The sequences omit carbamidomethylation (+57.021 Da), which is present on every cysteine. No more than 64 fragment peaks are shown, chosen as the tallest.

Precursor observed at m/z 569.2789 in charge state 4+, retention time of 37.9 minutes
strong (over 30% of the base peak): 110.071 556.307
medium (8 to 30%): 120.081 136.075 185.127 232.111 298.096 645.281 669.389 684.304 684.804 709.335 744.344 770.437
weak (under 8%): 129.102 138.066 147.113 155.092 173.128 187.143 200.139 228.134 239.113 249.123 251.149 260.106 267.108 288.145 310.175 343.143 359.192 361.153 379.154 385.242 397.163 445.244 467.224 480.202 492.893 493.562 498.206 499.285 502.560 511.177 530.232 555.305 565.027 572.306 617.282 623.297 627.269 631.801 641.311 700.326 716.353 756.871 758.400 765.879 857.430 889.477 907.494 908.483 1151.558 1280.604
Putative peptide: HCVTFVLHEEDHTLGNSLR(+10.01), confident
PTMs: a heavy SILAC label on R19
Monoisotopic mass: 2273.0887 Da
Matched intensity: 80%
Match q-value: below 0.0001
Organism: Homo sapiens
Measured neutral mass: 2273.086 Da
Residues whose order the peaks leave open: H1-C2, E10-D11, S17-L18
What each peak is:
110.071	imm H
556.307	y5
669.389	y6
120.081	imm F
298.096	b2
770.437	y7
232.111	int CV-CO
645.281	b5
744.344	b6
684.804	b11²⁺ 13C
684.304	b11²⁺
185.127	y1
709.335	y12²⁺
511.177	int HEED
267.108	int HE
627.269	b5-H2O
480.202	b4-H2O
700.326	y12-H2O²⁺
467.224	int DHTL
251.149	int LH
857.430	b7
631.801	y11-H2O²⁺
499.285	y4
397.163	b3
498.206	b4
765.879	y13²⁺
239.113	int HT
907.494	y8
445.244	y8-H2O²⁺
361.153	int CVT
249.123	int TF
889.477	y8-H2O
1280.604	y11
379.154	b3-H2O
1151.558	y10
756.871	y13-H2O²⁺
385.242	y3
617.282	a5
343.143	int CVT-H2O
260.106	int CV
716.353	a6

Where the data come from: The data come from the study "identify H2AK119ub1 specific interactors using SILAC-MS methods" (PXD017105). Biological source: Homo sapiens. Sample conditions: strain: HEK293T; material: nuclear extract pull-down; extract: mononucleosome pull-down, in-gel digest; bait: H2AK119ub1 mononucleosome and unmodified H2A mononucleosome mixed. Digestion enzyme: trypsin. Peptides were fragmented with HCD and the spectra were recorded on Q Exactive.